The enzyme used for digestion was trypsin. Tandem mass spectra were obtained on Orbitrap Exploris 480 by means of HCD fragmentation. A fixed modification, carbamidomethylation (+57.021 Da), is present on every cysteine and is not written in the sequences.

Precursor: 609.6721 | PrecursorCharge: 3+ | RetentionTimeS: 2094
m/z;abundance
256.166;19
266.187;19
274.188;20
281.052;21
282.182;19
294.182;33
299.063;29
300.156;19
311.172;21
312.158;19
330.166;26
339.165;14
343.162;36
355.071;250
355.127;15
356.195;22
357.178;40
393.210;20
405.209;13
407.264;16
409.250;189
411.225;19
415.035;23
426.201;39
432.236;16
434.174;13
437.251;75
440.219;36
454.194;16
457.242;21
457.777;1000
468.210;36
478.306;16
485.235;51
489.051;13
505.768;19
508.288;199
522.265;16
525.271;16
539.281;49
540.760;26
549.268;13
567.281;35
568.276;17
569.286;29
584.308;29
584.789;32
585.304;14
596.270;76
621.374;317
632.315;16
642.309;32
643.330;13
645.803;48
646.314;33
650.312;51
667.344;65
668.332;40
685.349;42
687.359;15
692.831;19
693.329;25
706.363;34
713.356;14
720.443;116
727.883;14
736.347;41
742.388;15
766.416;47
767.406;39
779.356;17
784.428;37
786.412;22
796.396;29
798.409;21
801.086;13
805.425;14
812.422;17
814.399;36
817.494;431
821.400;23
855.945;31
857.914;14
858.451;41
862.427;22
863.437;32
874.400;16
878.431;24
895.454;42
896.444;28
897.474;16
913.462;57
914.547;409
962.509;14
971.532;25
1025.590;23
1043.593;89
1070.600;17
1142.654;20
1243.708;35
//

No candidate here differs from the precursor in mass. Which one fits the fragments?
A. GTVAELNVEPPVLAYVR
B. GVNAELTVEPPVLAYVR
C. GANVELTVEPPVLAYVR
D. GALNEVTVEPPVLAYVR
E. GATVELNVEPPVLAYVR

Choice D (GALNEVTVEPPVLAYVR).

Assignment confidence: 0.99
Fragment ions:
m/z 274.188: y2
m/z 294.182: PPV internal
m/z 312.158: EVT-H2O internal
m/z 330.166: EVT internal
m/z 339.165: b4-NH3
m/z 343.162: NEV internal
m/z 356.195: b4
m/z 357.178: LNE internal
m/z 407.264: PPVL internal
m/z 409.250: y7 2+
m/z 437.251: y3
m/z 457.242: a5
m/z 457.777: y8 2+
m/z 468.210: b5-NH3
m/z 478.306: PPVLA internal
m/z 485.235: b5
m/z 508.288: y4
m/z 567.281: b6-NH3
m/z 584.308: b6
m/z 621.374: y5
m/z 667.344: b7-H2O
m/z 668.332: b7-NH3
m/z 685.349: b7
m/z 720.443: y6
m/z 766.416: b8-H2O
m/z 767.406: b8-NH3
m/z 784.428: b8
m/z 817.494: y7
m/z 895.454: b9-H2O
m/z 896.444: b9-NH3
m/z 913.462: b9
m/z 914.547: y8
m/z 1025.590: y9-H2O
m/z 1043.593: y9
m/z 1142.654: y10
m/z 1243.708: y11